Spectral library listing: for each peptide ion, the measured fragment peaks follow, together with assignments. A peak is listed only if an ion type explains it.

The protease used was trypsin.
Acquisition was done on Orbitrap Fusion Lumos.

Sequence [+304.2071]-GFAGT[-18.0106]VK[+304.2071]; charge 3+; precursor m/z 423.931
[120.080,0.11] [Imm-F]
[305.214,0.28] [intact tag]
[362.236,0.33] [b1]
[451.320,1.00] [y1]
[481.309,0.24] [a2]
[509.304,0.59] [b2]
[550.387,0.07] [y2]
[552.348,0.09] [a3]
[580.341,0.31] [b3]
[637.363,0.23] [b4]
[690.446,0.14] [y4]
Confidence: good

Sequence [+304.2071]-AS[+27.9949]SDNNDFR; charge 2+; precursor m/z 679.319
[305.160,0.08] [y2-NH3]
[305.214,0.03] [intact tag]
[322.187,1.00] [y2]
[344.121,0.02] [int(DNN)]
[348.255,0.01] [a1]
[376.252,0.06] [b1]
[420.187,0.03] [y3-NH3]
[491.278,0.03] [b2]
[534.228,0.02] [y4-NH3]
[550.314,0.02] [a3]
[551.256,0.03] [y4]
[578.311,0.04] [b3]
[648.274,0.06] [y5-NH3]
[665.300,0.34] [y5]
[670.801,0.02] [p-NH3++]
[693.337,0.13] [b4]
[807.377,0.04] [b5]
[867.359,0.03] [y7]
[921.423,0.04] [b6]
[982.386,0.03] [y8]
[1019.423,0.03] [b7-NH3]
[1036.451,0.25] [b7]
Confidence: good

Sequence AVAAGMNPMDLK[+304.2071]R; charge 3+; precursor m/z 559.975
[143.118,1.00] [a2]
[171.113,0.78] [b2]
[175.119,0.18] [y1]
[200.103,0.11] [int(AAG)]
[242.150,0.33] [b3]
[305.215,0.09] [intact tag]
[313.183,0.04] [b4]
[344.126,0.05] [int(PMD)]
[360.756,0.35] [y3++]
[532.314,0.46] [y6++]
[589.336,0.37] [y7++]
[654.859,0.16] [y8++]
[683.367,0.59] [y9++]
[718.888,0.42] [y10++]
[719.388,0.48] [y10++ iso1]
[754.406,0.50] [y11++]
[754.906,0.78] [y11++ iso1]
[1046.602,0.07] [y6-NH3]
[1063.629,0.19] [y6]
Confidence: firm

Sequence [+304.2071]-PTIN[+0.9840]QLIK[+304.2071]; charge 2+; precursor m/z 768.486
[305.214,0.46] [intact tag]
[451.320,1.00] [y1]
[503.316,0.26] [b2]
[564.403,0.36] [y2]
[616.398,0.24] [b3]
[677.488,0.21] [y3]
[731.426,0.71] [b4]
[805.548,0.33] [y4]
[859.484,0.41] [b5]
[920.572,0.30] [y5]
[972.570,0.58] [b6]
[1085.654,0.44] [b7]
Confidence: firm

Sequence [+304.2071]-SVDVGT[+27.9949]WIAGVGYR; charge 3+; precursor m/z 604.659
[159.091,0.62] [Imm-W]
[214.118,0.07] [int(GVG)]
[242.149,0.09] [int(IAG)]
[285.155,0.11] [int(AGVG)]
[378.177,0.08] [y3-NH3]
[392.245,0.11] [b1]
[395.203,0.13] [y3]
[551.292,0.54] [y5]
[606.341,0.64] [b3]
[622.329,1.00] [y6]
[705.411,0.18] [b4]
[735.411,0.31] [y7]
[762.432,0.22] [b5]
[891.471,0.38] [b6]
[921.491,0.10] [y8]
[1049.561,0.06] [a7]
[1077.552,0.10] [b7]
[1107.551,0.05] [y10]
Confidence: good